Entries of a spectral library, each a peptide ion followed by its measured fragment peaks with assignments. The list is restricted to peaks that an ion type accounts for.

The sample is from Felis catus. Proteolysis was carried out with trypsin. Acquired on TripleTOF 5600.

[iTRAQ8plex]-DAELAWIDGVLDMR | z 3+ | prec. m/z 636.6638
159.091 96 immonium W
175.118 25 y1
258.123 5 internal-AW
286.141 4 internal-IDG
289.133 12 y2-17
306.158 94 y2
385.210 5 internal-AELA
404.152 6 y3-17
420.237 54 b1
421.184 6 y3
491.279 27 b2
517.246 4 y4-17
534.269 10 y4
592.315 13 a3
620.319 100 b3
633.330 6 y5
690.357 77 y6
705.403 13 a4
733.411 49 b4
776.445 6 a5
788.367 4 y7-17
804.450 62 b5
805.399 33 y7
918.463 19 y8
990.523 7 b6
1104.552 4 y9
Posterior probability: 99%

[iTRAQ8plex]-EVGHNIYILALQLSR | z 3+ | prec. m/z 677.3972
110.071 52 immonium H
136.075 19 immonium Y
158.094 8 y1-17
175.118 42 y1
242.153 9 internal-LQ
313.190 12 internal-ALQ
364.206 32 b4^2+
434.252 38 b1
503.301 9 y4
533.330 18 b2
590.352 57 b3
616.381 13 y5
687.420 40 y6
699.407 10 b10-17^2+
699.415 33 a4
727.415 18 b4
800.505 47 y7
841.447 100 b5
913.592 40 y8
954.530 28 b6
1076.642 40 y9
1117.604 9 b7
2030.196 51 precursor
Posterior probability: 99%

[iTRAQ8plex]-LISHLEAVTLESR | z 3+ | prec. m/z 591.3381
110.072 100 immonium H
175.116 43 y1
262.149 19 y2
418.301 55 b1
490.300 19 b6-18^2+
499.297 33 b6^2+
531.390 37 b2
588.283 16 y5-17
600.398 30 b3-18
605.337 25 y5
618.401 42 b3
904.464 40 y8
Posterior probability: 90%

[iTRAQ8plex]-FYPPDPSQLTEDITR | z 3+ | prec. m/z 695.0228
101.070 3 immonium Q
136.075 17 immonium Y
157.096 7 internal-PS-28
158.092 5 y1-17
167.080 4 internal-PS-18
175.118 16 y1
185.092 10 internal-PS
213.086 8 internal-PD
216.099 4 internal-SQ
231.096 3 internal-TE
259.138 8 y2-17
276.168 6 y2
295.140 8 internal-PSQ-18
305.208 9 whole tag
310.140 34 internal-PPD
313.147 11 internal-PSQ
346.122 12 internal-TED
389.251 30 y3
424.281 18 a1
452.278 93 b1
494.222 4 internal-PPDPS
504.275 18 y4
587.345 39 a2
615.340 100 b2
622.282 4 internal-PPDPSQ
633.321 18 y5
734.367 62 y6
847.450 34 y7
924.471 24 b5
957.511 5 y8-18
958.477 5 y8-17
975.501 13 y8
1062.533 11 y9
1141.596 4 y10-18
1159.584 10 y10
1371.700 4 y12
Posterior probability: 99%